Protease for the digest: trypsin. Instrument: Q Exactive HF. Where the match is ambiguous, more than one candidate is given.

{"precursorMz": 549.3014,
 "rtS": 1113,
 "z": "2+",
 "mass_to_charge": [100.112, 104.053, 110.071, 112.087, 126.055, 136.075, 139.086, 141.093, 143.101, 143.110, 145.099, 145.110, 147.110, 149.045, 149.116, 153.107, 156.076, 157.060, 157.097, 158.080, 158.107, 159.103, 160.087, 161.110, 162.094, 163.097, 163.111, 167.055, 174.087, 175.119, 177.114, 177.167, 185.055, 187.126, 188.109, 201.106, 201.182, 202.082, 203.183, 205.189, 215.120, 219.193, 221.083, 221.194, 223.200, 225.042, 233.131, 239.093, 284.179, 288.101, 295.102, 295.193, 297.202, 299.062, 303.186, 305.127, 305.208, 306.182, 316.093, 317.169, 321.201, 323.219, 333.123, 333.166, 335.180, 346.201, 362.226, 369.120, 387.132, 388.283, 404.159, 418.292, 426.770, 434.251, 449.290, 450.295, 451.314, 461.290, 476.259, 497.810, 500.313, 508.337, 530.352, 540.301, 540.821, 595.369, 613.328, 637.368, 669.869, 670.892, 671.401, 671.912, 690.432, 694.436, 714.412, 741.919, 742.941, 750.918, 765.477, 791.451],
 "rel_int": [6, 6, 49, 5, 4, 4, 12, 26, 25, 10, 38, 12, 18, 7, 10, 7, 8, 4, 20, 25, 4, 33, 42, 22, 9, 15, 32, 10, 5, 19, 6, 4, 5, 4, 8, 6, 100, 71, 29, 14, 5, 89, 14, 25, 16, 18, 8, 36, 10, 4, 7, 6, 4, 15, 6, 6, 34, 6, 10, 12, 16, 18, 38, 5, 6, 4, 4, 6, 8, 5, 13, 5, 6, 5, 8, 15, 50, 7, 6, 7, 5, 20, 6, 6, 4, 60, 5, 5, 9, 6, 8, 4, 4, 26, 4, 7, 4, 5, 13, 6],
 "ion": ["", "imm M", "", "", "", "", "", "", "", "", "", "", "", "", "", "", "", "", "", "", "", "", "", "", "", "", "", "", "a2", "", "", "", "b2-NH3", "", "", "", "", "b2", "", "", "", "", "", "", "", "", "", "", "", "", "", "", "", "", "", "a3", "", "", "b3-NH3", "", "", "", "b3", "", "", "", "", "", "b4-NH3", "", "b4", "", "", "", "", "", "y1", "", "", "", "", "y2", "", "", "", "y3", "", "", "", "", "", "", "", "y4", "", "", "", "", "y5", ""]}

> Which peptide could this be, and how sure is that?
#1 SNMAVSGK[+304.2054] (99%)

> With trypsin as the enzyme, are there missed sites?
Count: 0.

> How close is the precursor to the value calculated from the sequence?
Compared with the calculated m/z (549.3000), the error amounts to +2.6 ppm.

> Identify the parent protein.
Aromatic-L-amino-acid decarboxylase (A0A6H1V5N8), residues 355 to 362; it is shared, with other genes numbering 1.

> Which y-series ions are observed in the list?
y1, y2, y3, y4 and y5.